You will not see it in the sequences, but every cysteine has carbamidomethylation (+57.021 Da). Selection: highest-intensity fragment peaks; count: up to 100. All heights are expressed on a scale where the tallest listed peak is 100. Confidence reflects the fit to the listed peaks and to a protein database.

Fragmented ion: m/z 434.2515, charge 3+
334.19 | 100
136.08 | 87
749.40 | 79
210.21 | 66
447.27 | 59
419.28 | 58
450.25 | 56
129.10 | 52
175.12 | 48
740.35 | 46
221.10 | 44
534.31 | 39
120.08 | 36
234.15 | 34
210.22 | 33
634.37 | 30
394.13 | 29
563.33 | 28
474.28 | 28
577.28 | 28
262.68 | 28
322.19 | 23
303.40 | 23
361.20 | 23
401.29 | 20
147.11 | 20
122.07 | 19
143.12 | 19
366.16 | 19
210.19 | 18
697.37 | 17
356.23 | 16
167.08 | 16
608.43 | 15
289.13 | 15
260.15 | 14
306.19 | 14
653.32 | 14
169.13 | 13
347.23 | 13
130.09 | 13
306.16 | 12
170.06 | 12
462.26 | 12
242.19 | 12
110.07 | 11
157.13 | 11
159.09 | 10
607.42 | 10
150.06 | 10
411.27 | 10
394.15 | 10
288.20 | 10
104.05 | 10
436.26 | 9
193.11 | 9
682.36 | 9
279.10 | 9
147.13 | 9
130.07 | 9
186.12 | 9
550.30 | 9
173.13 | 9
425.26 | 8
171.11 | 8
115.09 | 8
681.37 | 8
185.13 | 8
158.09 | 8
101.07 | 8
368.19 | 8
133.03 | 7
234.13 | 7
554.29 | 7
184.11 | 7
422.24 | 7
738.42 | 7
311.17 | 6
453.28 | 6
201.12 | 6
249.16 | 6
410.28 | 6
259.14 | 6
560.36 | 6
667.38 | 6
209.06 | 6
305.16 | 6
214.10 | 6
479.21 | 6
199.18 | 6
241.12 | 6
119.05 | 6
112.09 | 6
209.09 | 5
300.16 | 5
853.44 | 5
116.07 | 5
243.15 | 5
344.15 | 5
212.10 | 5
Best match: LKNPVDALQFR
Probability: 0.99
Intensity explained: 23% | Measured neutral mass: 1299.733 Da
Fragment ions: 101.07 (Q immonium); 112.09 (R-NH3 immonium); 120.08 (F immonium); 158.09 (y1-NH3); 175.12 (y1); 242.19 (b2); 300.16 (int(DAL)); 305.16 (y2-NH3); 311.17 (int(NPV)); 322.19 (y2); 356.23 (b3); 361.20 (b7-NH3++); 436.26 (b4-NH3); 450.25 (y3); 453.28 (b4); 563.33 (y4); 634.37 (y5); 667.38 (b6); 738.42 (b7); 749.40 (y6)

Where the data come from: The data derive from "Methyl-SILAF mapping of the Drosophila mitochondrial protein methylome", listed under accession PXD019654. The sample was sourced from Drosophila melanogaster. Digestion of the proteins employed trypsin. Precursors were fragmented using HCD.